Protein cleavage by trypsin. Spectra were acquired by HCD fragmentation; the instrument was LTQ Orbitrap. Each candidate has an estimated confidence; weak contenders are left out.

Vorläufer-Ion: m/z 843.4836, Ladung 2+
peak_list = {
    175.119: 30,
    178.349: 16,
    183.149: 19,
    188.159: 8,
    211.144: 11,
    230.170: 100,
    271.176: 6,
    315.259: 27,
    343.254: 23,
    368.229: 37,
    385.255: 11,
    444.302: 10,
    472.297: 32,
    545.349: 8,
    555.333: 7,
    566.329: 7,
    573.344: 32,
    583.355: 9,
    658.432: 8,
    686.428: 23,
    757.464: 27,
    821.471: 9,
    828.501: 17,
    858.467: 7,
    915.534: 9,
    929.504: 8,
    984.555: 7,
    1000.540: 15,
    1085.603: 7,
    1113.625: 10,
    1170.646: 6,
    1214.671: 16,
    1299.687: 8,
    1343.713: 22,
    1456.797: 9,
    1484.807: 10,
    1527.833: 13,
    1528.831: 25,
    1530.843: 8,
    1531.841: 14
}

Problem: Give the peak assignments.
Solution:
y1+: 175.12
internal PI-CO: 183.15
internal PI: 211.14
intact tag: 230.17
y2-NH3+: 271.18
a1+: 315.26
b1+: 343.25
y3-NH3+: 368.23
y3+: 385.26
a2+: 444.30
b2+: 472.30
a3+: 545.35
b3-H2O+: 555.33
y5-NH3+: 566.33
b3+: 573.34
y5+: 583.36
a4+: 658.43
b4+: 686.43
b5+: 757.46
b6+: 828.50
y8+: 858.47
b7+: 915.53
y9+: 929.50
b8-H2O+: 984.56
y10+: 1000.54
b9-H2O+: 1085.60
y11+: 1113.63
y12+: 1214.67
y13+: 1343.71

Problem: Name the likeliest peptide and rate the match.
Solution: (+229.16)-IETIAASSTPTPIR (confident)

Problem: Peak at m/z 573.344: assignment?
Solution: You are looking at b3+ at m/z 573.344, which corresponds to the first 3 residues (IET), charge 1+.

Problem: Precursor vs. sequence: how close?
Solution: From the calculated m/z, 843.4854, an error of -2.1 ppm follows.